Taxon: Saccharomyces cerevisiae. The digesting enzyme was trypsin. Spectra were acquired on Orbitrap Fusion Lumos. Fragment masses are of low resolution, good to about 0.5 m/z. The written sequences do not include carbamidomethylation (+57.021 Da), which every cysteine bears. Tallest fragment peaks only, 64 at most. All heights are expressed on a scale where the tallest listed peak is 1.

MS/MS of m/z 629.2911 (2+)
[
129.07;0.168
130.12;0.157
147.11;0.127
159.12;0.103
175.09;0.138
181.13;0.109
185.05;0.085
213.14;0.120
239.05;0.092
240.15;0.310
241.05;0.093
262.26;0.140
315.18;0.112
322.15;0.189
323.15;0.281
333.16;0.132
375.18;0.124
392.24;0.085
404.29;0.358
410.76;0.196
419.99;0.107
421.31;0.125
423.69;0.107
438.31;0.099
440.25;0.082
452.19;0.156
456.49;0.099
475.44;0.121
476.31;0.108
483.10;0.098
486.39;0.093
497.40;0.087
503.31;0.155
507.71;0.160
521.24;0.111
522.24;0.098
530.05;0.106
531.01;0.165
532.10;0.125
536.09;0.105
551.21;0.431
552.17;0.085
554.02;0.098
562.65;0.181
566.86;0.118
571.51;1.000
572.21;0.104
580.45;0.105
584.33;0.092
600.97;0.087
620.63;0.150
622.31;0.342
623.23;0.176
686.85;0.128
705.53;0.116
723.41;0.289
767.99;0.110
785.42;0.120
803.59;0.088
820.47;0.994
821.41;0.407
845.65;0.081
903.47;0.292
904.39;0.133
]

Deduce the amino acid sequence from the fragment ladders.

With m/z 629.2911 and charge 2+, the precursor has a neutral mass of 1256.568 Da.

Start at 19.018 (water plus a proton) and follow the y series from the C-terminus:
y1 175.09: +156.07 = R
y2 262.26: +87.17 = S
y3 333.16: +70.90 = A
y4 404.29: +71.13 = A
y5 551.21: +146.92 = F
y6 622.31: +71.10 = A
y7 723.41: +101.10 = T
y8 820.47: +97.06 = P
Last y ion to MH+: 437.10 = an unassigned stretch

From these steps alone: [gap 437.10]PTAFAASR.

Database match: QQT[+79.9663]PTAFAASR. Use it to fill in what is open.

- QQT[+79.9663]: calculated 437.131, observed 437.10
The whole peptide comes to 1256.555 Da, against 1256.568 measured.

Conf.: 99%
Assigned peaks:
820.47  y_8+
551.21  y_5+
821.41  y_8+ iso1
404.29  y_4+
622.31  y_6+
240.15  b_2-NH3+
903.47  y_9-H3PO4+
723.41  y_7+
410.76  y_8++
623.23  y_6+ iso1
262.26  y_2+
175.09  y_1+
904.39  y_9-H3PO4+ iso1
333.16  y_3+
315.18  y_3-H2O+
580.45  precursor-H3PO4++
239.05  b_2-H2O+
552.17  y_5+ iso1